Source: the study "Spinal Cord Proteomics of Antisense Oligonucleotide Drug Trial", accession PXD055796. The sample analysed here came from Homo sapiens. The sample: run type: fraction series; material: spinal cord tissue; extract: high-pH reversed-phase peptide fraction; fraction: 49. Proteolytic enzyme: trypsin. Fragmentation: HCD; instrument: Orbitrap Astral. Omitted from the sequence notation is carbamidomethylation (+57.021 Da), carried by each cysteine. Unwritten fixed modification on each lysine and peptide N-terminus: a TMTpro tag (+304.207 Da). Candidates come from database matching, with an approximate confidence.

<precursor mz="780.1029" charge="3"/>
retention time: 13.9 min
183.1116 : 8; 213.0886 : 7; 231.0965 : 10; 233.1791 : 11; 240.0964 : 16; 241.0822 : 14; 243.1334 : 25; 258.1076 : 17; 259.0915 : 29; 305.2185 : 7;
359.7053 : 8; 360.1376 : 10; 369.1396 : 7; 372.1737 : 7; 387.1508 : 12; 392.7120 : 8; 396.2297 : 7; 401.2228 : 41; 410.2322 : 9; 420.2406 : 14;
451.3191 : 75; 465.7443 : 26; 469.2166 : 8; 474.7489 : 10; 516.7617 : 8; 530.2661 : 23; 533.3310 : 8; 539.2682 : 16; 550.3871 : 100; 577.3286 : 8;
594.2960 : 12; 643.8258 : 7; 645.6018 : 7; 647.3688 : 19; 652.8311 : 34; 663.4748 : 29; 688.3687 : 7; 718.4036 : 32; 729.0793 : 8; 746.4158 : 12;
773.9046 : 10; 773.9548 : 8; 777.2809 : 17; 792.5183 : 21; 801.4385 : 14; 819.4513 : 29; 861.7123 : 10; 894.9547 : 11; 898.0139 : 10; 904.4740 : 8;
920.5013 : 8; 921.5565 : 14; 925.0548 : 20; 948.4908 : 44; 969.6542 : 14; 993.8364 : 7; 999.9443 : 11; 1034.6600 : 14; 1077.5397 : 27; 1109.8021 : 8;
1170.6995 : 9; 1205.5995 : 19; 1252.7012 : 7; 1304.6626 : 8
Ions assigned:
* 213.0886 = TE-H2O internal
* 231.0965 = TE internal
* 240.0964 = EQ-H2O internal
* 241.0822 = EE-H2O internal
* 243.1334 = LE internal
* 258.1076 = EQ internal
* 259.0915 = EE internal
* 360.1376 = TEE internal
* 369.1396 = EEQ-H2O internal
* 372.1737 = LEE internal
* 387.1508 = EEQ internal
* 420.2406 = b1
* 451.3191 = y1
* 533.3310 = b2
* 550.3871 = y2
* 647.3688 = b3
* 663.4748 = y3
* 718.4036 = b4
* 792.5183 = y4
* 801.4385 = b5-H2O
* 819.4513 = b5
* 920.5013 = a6
* 921.5565 = y5
* 948.4908 = b6
* 1077.5397 = b7
* 1205.5995 = b8
* 1304.6626 = b9
Proposed sequence: DINATEEQVLEEIVK
Confidence: confident, 99%
Formula: C90[13C]14H174N20[15N]4O35
Monoisotopic mass: 2337.2925 Da
Explained intensity: 58%
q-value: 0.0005
Protein match: Acyl-CoA synthetase short-chain family member 3, mitochondrial (ACSS3, Q9H6R3)
Position in protein: 607-621
Precursor neutral mass: 2337.287 Da
Order not shown by the fragments: none